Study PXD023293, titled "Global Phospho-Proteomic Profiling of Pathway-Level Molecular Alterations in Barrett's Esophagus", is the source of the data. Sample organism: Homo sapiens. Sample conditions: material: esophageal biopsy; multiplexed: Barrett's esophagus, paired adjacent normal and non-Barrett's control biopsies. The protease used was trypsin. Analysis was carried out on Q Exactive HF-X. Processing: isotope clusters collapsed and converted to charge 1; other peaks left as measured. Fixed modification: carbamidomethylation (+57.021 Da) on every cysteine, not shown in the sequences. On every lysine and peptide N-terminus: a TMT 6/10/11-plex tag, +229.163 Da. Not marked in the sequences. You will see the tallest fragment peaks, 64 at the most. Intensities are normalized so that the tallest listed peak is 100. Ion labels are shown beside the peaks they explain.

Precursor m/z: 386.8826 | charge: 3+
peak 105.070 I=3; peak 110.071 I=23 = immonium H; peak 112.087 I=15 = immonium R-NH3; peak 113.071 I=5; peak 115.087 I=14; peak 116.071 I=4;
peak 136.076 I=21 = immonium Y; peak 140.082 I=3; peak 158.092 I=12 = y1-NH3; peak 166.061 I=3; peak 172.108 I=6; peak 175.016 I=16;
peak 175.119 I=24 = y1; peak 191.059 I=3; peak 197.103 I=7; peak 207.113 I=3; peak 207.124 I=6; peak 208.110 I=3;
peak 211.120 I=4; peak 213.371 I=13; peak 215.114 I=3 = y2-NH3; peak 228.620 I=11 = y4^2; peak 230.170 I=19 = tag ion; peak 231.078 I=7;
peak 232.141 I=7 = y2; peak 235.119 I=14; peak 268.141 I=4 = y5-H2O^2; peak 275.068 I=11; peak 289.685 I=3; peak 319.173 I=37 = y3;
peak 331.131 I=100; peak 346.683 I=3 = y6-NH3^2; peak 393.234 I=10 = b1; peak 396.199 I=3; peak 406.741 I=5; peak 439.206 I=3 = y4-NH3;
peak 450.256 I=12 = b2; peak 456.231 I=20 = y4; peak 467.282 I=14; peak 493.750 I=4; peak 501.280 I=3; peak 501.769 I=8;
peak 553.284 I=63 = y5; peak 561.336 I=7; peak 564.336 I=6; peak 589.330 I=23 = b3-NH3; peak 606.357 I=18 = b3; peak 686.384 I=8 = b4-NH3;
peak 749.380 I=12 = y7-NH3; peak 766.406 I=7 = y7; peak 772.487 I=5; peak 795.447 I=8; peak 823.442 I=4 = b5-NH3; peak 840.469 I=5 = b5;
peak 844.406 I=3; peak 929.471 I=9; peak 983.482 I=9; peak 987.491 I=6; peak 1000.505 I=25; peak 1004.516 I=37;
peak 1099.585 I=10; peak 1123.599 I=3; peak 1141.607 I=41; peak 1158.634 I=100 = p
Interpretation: YGRPHSGR
Conf.: 99%
Mods: only the fixed ones; Molecular formula: C47[13C]4H80N17[15N]O13; Monoisotopic mass: 1157.6257 Da; Precursor mass error: +0.3 ppm; Explained intensity: 52%; Cleavages seen: 7 of 7; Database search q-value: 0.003; Taxon: Homo sapiens; Order taken from the database: none